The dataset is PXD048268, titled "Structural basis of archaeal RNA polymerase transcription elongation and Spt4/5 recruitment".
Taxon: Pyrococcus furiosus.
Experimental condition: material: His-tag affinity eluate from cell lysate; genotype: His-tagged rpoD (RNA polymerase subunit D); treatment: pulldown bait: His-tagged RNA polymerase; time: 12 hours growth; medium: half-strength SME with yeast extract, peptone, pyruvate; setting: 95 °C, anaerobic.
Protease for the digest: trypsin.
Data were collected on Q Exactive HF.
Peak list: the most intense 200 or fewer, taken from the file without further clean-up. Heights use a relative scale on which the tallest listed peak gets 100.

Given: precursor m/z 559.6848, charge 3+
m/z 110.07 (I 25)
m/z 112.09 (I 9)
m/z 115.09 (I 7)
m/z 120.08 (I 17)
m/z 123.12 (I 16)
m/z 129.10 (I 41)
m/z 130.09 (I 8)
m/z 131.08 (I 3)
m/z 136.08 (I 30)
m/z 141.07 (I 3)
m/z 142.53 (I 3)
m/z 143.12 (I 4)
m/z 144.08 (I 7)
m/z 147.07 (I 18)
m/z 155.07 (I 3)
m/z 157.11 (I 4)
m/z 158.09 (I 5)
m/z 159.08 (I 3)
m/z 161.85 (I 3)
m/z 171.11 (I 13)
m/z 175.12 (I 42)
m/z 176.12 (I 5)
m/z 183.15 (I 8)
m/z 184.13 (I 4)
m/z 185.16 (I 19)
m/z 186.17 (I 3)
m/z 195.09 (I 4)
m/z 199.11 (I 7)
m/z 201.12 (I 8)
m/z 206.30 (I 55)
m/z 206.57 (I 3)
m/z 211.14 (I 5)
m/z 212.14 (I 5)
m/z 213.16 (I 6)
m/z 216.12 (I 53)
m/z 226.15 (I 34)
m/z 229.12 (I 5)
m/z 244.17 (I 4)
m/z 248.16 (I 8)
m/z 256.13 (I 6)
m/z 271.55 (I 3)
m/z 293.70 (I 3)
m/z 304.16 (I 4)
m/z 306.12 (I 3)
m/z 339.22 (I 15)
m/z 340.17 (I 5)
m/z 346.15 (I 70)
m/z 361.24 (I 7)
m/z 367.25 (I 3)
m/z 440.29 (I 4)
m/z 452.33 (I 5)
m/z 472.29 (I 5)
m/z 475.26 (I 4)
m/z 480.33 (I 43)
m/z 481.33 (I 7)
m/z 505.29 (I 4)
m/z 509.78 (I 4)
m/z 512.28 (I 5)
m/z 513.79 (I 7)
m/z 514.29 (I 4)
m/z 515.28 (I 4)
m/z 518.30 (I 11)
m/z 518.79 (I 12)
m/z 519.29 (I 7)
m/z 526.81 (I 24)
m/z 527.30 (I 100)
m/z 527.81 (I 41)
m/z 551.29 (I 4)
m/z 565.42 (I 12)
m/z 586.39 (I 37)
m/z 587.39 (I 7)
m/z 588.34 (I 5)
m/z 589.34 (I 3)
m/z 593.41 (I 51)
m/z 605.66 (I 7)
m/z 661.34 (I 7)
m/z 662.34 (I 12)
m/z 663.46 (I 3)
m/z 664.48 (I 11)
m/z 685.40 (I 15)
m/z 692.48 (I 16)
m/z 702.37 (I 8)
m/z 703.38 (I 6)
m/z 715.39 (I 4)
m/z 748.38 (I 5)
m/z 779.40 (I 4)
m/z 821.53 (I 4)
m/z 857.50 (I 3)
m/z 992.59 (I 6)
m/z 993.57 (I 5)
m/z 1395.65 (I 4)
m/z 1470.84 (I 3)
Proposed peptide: RPLIIVENGVPKLTK 99%
Elemental formula: C77H137N21O20; Calculated monoisotopic mass: 1676.0349 Da; Error: -1.4 ppm; Share of listed intensity explained: 28%; Protein: DNA-directed RNA polymerase subunit beta (PF1564, Q8U0M3); Protein's organism: Pyrococcus furiosus; Neutral mass: 1676.033 Da; Order taken from the database: R1-L3, N8-G9, P11-K12, T14-K15
Annotation:
ion	m/z
imm. R-17	112.09
y1-18	129.10
y1-17	130.09
b3-18(2+)	175.12
y2	248.16
y5(2+)	293.70
y3	361.24
b3	367.25
a4	452.33
b4	480.33
b4 M+1	481.33
a5	565.42
y5	586.39
y5 M+1	587.39
b5	593.41
a6	664.48
b6	692.48
b7	821.53
b9	992.59